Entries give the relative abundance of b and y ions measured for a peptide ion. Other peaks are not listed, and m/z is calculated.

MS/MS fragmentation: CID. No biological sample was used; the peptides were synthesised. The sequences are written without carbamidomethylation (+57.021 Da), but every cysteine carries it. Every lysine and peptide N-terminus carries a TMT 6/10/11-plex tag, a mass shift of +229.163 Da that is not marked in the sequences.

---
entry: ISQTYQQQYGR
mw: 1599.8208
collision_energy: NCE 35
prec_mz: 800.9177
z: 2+
peak_mz: [232.140, 343.254, 395.204, 430.286, 522.249, 523.262, 558.345, 586.278, 651.321, 659.393, 779.379, 822.456, 942.443, 950.514, 1043.490, 1078.573, 1171.549, 1206.632, 1258.581, 1369.695, 1426.716]
height: [4, 63, 13, 29, 1, 15, 35, 2, 17, 41, 100, 28, 23, 37, 23, 17, 10, 14, 55, 3, 8]
ann: ["y2", "b1", "y3", "b2", "y8^2", "y4", "b3", "y9^2", "y5", "b4", "y6", "b5", "y7", "b6", "y8", "b7", "y9", "b8", "y10", "b9", "b10"]

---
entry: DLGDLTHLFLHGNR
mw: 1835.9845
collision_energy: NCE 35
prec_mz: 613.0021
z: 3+
peak_mz: [175.119, 289.162, 298.667, 345.197, 346.183, 428.743, 458.281, 483.242, 491.264, 497.272, 515.303, 547.796, 596.326, 604.338, 621.340, 630.330, 661.852, 677.882, 690.363, 743.395, 746.411, 746.905, 774.922, 831.944, 844.461, 856.479, 981.520, 993.538, 1094.585]
height: [2, 2, 1, 6, 16, 10, 8, 45, 72, 35, 5, 77, 62, 63, 20, 52, 3, 24, 2, 100, 18, 6, 3, 10, 43, 38, 3, 5, 4]
ann: ["y1", "y2", "y5^2", "b1", "y3", "y7^2", "b2", "y4", "b7^2", "y8^2", "b3", "y9^2", "y5", "y10^2", "b9^2", "b4", "y11^2", "b10^2", "y12^2", "y6", "b11^2", "y13^2", "b12^2", "b13^2", "b6", "y7", "b7", "y8", "y9"]

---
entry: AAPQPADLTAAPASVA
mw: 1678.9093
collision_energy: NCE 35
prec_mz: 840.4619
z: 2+
peak_mz: [372.244, 444.245, 515.282, 586.320, 597.356, 687.367, 765.446, 800.451, 880.473, 915.478, 993.557, 1083.568, 1094.604, 1165.641, 1236.679, 1308.679, 1379.717]
height: [2, 44, 37, 4, 6, 4, 4, 2, 2, 1, 9, 5, 7, 73, 100, 4, 2]
ann: ["b2", "y5", "y6", "y7", "b4", "y8", "b6", "y9", "b7", "y10", "b8", "y12", "b9", "b10", "b11", "y14", "y15"]

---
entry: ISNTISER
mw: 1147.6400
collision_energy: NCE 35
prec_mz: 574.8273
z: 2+
peak_mz: [175.119, 252.642, 303.166, 304.162, 343.254, 360.188, 391.194, 403.704, 430.286, 504.278, 544.329, 605.325, 645.377, 719.368, 758.461, 806.400, 845.493, 974.536]
height: [41, 2, 2, 6, 42, 1, 9, 1, 11, 12, 25, 41, 36, 10, 65, 78, 29, 100]
ann: ["y1", "y4^2", "y5^2", "y2", "b1", "y6^2", "y3", "y7^2", "b2", "y4", "b3", "y5", "b4", "y6", "b5", "y7", "b6", "b7"]

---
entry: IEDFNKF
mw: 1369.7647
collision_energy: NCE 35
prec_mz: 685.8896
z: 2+
peak_mz: [343.254, 450.245, 472.297, 523.344, 587.324, 603.350, 637.387, 734.392, 784.456, 848.435, 899.482, 1028.525]
height: [22, 2, 18, 10, 100, 59, 13, 6, 78, 6, 22, 22]
ann: ["b1", "y5^2", "b2", "y2", "b3", "b6^2", "y3", "b4", "y4", "b5", "y5", "y6"]

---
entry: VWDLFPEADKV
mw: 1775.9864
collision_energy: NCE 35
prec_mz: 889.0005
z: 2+
peak_mz: [329.239, 475.344, 515.318, 590.371, 630.345, 661.408, 743.429, 790.451, 830.461, 890.497, 987.550, 1034.572, 1116.593, 1147.656, 1187.630, 1262.683, 1302.657, 1448.762]
height: [22, 61, 8, 6, 100, 18, 55, 5, 46, 5, 2, 27, 9, 54, 4, 12, 35, 30]
ann: ["b1", "y2", "b2", "y3", "b3", "y4", "b4", "y5", "b10^2", "b5", "b6", "y7", "b7", "y8", "b8", "y9", "b9", "y10"]

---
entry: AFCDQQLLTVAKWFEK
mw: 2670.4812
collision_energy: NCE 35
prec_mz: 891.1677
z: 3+
peak_mz: [301.207, 376.276, 448.276, 505.318, 598.366, 608.306, 633.884, 652.387, 683.418, 723.333, 733.942, 790.484, 838.466, 847.026, 851.392, 911.056, 917.518, 975.085, 979.451, 1010.558, 1032.598, 1084.092, 1092.535, 1112.614, 1148.614, 1186.148, 1195.724, 1205.619, 1266.761, 1306.666, 1365.829, 1405.735, 1466.877, 1476.772, 1579.961, 1693.045]
height: [10, 26, 17, 17, 20, 14, 33, 43, 23, 100, 34, 24, 67, 16, 15, 9, 86, 62, 32, 42, 17, 42, 25, 34, 79, 62, 28, 21, 38, 9, 16, 9, 17, 12, 6, 3]
ann: ["b1", "y1", "b2", "y2", "y5^2", "b3", "y6^2", "y3", "y7^2", "b4", "y8^2", "y9^2", "y4", "y10^2", "b5", "y11^2", "b12^2", "y12^2", "b6", "b13^2", "y13^2", "b14^2", "b7", "y14^2", "b15^2", "y15^2", "y5", "b8", "y6", "b9", "y7", "b10", "y8", "b11", "y9", "y10"]

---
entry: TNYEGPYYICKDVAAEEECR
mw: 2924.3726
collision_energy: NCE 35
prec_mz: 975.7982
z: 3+
peak_mz: [331.218, 335.150, 397.161, 445.261, 464.192, 593.235, 608.324, 718.356, 722.277, 737.367, 793.315, 794.388, 798.371, 854.913, 864.352, 891.441, 924.474, 936.445, 963.420, 981.987, 1017.977, 1031.521, 1054.504, 1067.040, 1078.447, 1095.014, 1102.559, 1159.535, 1167.080, 1217.568, 1231.601, 1241.067, 1296.122, 1298.088, 1330.652, 1376.138, 1435.705, 1490.682, 1595.735, 1708.820, 1871.883]
height: [5, 25, 1, 11, 17, 29, 17, 9, 13, 67, 24, 36, 25, 32, 30, 5, 35, 25, 61, 61, 13, 39, 17, 40, 23, 100, 38, 21, 58, 32, 47, 26, 70, 30, 21, 23, 4, 5, 8, 3, 1]
ann: ["b1", "y2", "y6^2", "b2", "y3", "y4", "b3", "y10^2", "y5", "b4", "y6", "b5", "y11^2", "y12^2", "y7", "b6", "b11^2", "y13^2", "y8", "b12^2", "y14^2", "b13^2", "b7", "b14^2", "y9", "y16^2", "b15^2", "y17^2", "b16^2", "b8", "b17^2", "y18^2", "b18^2", "y19^2", "b9", "b19^2", "y10", "b10", "y11", "y12", "y13"]

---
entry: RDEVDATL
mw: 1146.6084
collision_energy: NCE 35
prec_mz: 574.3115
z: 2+
peak_mz: [233.150, 365.208, 386.271, 422.722, 458.240, 501.298, 508.764, 518.282, 630.341, 729.409, 844.436, 915.473]
height: [15, 2, 4, 100, 16, 9, 25, 17, 1, 1, 3, 4]
ann: ["y2", "b4^2", "b1", "b5^2", "b6^2", "b2", "b7^2", "y5", "b3", "b4", "b5", "b6"]

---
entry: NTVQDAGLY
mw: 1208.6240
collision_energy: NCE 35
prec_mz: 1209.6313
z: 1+
peak_mz: [344.213, 445.261, 544.329, 672.388, 787.415, 858.452, 915.473, 1028.557]
height: [2, 7, 14, 18, 100, 35, 52, 100]
ann: ["b1", "b2", "b3", "b4", "b5", "b6", "b7", "b8"]